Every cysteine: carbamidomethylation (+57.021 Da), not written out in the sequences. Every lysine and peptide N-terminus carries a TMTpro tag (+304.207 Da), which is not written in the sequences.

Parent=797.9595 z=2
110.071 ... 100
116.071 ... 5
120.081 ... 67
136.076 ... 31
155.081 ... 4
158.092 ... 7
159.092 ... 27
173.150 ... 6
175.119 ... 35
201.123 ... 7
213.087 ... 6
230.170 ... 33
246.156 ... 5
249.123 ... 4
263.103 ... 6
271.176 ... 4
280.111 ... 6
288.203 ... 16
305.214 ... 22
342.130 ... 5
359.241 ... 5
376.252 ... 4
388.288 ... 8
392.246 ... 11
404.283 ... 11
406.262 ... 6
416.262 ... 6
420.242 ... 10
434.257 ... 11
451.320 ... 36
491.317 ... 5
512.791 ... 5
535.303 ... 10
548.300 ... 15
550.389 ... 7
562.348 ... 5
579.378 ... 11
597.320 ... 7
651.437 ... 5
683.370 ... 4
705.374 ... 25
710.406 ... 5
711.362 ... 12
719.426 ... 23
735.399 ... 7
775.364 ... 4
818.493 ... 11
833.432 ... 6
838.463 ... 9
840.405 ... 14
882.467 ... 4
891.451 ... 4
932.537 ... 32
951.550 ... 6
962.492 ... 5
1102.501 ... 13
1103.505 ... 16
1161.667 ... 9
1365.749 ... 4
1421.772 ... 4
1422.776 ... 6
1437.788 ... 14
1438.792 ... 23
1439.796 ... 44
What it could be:
- EYIQLVEQLR (0.99)
Elemental formula: C66[13C]7H120N16[15N]2O21
Theoretical neutral mass: 1593.9051 Da
Share of listed intensity explained: 20%
Protein's organism: Homo sapiens
Order taken from the database: V6-E7
Fragment annotation:
136.08,immonium Y
158.09,y1-17
175.12,y1
271.18,y2-17
288.20,y2
305.21,tag ion
406.26,a1
416.26,y3
434.26,b1
597.32,b2
710.41,b3
838.46,b4
951.55,b5
1161.67,y9
Probable co-eluting peptide: VSLDVNHFAPDELTVK, 3+, precursor 798.12. Ions: y1 451.32, b2 491.32, y2 550.39, y3 651.44, b4 719.43, b5 818.49, b6 932.54

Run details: The sample was obtained from Homo sapiens. Cleaved with trypsin. Mass spectrometer: Orbitrap Exploris 480. Fragmentation method: HCD.